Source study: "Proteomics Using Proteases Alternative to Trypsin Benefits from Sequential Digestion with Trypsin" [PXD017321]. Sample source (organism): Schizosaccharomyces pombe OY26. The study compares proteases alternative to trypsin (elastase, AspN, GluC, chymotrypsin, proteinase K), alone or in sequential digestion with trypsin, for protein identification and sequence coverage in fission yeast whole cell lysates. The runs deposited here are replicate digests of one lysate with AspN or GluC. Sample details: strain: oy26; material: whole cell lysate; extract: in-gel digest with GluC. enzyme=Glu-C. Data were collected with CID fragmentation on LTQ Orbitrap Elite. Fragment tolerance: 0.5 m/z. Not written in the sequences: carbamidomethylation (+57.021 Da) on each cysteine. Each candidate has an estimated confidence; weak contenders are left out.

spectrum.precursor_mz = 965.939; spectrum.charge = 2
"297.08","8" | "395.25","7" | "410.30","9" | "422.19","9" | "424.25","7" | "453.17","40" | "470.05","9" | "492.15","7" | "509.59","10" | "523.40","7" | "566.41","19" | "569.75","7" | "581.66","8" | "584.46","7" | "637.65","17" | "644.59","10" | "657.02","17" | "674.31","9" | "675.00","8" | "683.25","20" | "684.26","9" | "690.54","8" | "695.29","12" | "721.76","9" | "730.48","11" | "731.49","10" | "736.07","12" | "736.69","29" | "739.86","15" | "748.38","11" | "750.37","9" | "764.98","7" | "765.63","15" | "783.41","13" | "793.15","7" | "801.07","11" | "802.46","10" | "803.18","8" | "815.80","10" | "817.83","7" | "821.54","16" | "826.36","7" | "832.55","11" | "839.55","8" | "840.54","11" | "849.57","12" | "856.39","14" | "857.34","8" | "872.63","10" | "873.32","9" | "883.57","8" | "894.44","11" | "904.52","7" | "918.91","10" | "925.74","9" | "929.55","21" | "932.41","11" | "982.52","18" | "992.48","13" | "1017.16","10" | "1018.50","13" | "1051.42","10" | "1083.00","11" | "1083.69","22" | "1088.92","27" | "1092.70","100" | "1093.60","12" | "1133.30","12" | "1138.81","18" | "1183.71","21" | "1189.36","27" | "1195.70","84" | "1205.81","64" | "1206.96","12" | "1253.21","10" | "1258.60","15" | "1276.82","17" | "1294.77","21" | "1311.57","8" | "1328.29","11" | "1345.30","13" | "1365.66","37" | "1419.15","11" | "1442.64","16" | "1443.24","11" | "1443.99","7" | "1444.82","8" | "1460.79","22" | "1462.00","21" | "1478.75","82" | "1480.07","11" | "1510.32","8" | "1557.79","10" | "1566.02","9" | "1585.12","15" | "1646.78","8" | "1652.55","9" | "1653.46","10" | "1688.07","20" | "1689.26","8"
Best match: NASTN[Deamidated]GTTSFNVVAISSME
Estimated probability: 0.70
Next best: N[Deamidated]ASTNGTTSFNVVAISSME, probability 0.20
Localization is not certain.
Precursor neutral mass: 1929.863 Da
Assignments (best match): {"b12": 1195.70, "b15": 1478.75, "y4": 453.17, "b14": 1365.66, "y7": 736.69, "b15-18": 1460.79, "y11": 1183.71, "b13": 1294.77, "y5": 566.41, "b10": 982.52, "y6": 637.65, "b13-18": 1276.82, "y14": 1442.64, "b8": 748.38, "b8-18": 730.48, "y15": 1557.79, "b16": 1566.02}